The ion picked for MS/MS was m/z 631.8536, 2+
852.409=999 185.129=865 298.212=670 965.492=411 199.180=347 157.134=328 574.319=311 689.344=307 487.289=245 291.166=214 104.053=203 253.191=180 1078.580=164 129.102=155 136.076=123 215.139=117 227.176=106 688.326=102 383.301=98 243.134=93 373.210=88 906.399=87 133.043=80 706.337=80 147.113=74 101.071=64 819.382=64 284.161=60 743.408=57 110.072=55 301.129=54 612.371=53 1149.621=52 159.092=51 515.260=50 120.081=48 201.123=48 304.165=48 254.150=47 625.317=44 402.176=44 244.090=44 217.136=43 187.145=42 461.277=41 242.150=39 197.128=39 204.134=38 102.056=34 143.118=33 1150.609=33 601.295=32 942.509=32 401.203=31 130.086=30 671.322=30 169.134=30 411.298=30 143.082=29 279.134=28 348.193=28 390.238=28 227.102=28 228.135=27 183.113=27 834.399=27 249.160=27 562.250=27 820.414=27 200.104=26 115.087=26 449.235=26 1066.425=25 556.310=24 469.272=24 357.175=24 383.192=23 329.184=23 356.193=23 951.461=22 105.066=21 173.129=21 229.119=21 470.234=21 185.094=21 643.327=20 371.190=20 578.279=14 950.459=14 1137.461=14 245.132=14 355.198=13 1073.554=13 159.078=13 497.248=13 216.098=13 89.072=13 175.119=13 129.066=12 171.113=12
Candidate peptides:
1. IALIYDSPVSGK (almost certain)
Modifications: none; Chemical formula: C58H95N13O18; Theoretical neutral mass: 1261.6918 Da; Intensity explained: 68%; Bond coverage: 11 of 11; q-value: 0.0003; Species: Nematostella vectensis; Stretches of unproven order: none
Explained peaks: {"y1": 147.113, "y2": 204.134, "y3": 291.166, "y4": 390.238, "y5": 487.289, "y6": 574.319, "y7": 689.344, "y8": 852.409, "y9": 965.492, "y10": 1078.580, "y11": 1149.621, "b2": 185.129, "b3": 298.212, "b4": 411.298, "y1-H2O": 129.102, "y1-NH3": 130.086, "y4-NH3": 373.210, "y5-H2O": 469.272, "y6-H2O": 556.310, "y8-H2O": 834.399, "a2": 157.134, "a4": 383.301, "int PV-CO": 169.134, "int SP": 185.094, "int PV": 197.128, "int LI-CO": 199.180, "int LI": 227.176, "int SPV": 284.161, "int SPVS": 371.190, "int ALIY": 461.277, "Imm-Y": 136.076}

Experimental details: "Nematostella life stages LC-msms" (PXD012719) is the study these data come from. Sample organism: Nematostella vectensis. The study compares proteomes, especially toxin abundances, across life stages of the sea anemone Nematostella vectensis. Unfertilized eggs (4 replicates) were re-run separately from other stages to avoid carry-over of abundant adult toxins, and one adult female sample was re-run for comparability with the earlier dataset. The enzyme used for digestion was trypsin. Analysis was carried out on Q Exactive. Multiply charged fragments may be listed at their singly charged m/z, since the data were charge-deconvoluted.